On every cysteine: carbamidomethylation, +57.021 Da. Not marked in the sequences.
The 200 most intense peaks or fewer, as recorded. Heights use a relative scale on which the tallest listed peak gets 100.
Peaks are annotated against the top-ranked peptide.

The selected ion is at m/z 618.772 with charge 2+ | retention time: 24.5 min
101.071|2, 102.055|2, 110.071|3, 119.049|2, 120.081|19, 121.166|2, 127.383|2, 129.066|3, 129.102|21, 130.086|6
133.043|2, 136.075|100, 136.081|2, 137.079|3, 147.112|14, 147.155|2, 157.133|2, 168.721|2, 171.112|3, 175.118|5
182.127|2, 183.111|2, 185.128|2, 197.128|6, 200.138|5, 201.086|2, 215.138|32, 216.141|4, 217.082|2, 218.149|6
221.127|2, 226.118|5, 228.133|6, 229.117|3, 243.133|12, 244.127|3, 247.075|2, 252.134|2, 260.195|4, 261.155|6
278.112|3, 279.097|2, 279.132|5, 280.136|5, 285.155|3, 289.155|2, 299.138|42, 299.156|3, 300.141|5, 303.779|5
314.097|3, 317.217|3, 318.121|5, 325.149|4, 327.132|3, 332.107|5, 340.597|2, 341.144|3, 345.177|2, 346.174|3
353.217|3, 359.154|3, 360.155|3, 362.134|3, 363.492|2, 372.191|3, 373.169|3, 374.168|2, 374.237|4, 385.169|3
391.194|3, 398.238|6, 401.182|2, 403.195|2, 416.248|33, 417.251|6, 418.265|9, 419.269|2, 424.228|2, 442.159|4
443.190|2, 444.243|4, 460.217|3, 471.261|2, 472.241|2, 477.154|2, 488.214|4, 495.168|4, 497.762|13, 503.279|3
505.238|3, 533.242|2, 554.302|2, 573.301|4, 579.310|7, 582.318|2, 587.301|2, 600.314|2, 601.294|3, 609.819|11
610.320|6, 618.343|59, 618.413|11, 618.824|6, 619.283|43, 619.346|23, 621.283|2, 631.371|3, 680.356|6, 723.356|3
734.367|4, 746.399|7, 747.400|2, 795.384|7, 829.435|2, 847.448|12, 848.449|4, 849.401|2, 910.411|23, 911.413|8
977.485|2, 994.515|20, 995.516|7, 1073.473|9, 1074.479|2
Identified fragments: immonium Y at 136.08, a2 at 299.14, y4 at 416.25, y8 at 910.41, y1-H2O at 129.10, y1 at 147.11, y9 at 1073.47, y8 M+1 at 911.41, y7 at 795.38, y5 at 579.31, y2 at 218.15, y6 at 680.36, y4 M+1 at 417.25, y4-H2O at 398.24, y1-NH3 at 130.09, a2 M+1 at 300.14, int(DDT) at 332.11, y2-H2O at 200.14, b3 at 442.16, int(YDDT) at 495.17, b2 at 327.13, int(DDT-H2O) at 314.10, immonium Y M+1 at 137.08, y9 M+1 at 1074.48, int(YD) at 279.10, int(DT) at 217.08
Best hit: YYDDTYPTAK
Reliability: very strong
Other candidates: none found
Modifications: none; Calculated mass: 1235.5346 Da; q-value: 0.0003; Protein match: Coatomer subunit zeta (LOC116293720, A0A6P8HWK7); Location: 30-39; Neutral mass: 1235.529 Da; Residues the ladder does not order: P7-T8

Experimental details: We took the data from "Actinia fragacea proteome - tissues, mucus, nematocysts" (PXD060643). Sample from Actinia fragacea. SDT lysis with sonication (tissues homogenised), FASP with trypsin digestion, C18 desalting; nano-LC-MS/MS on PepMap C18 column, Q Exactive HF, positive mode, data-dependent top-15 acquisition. The digest was prepared with trypsin. For these measurements the instrument was Q Exactive HF and fragmentation was done by HCD.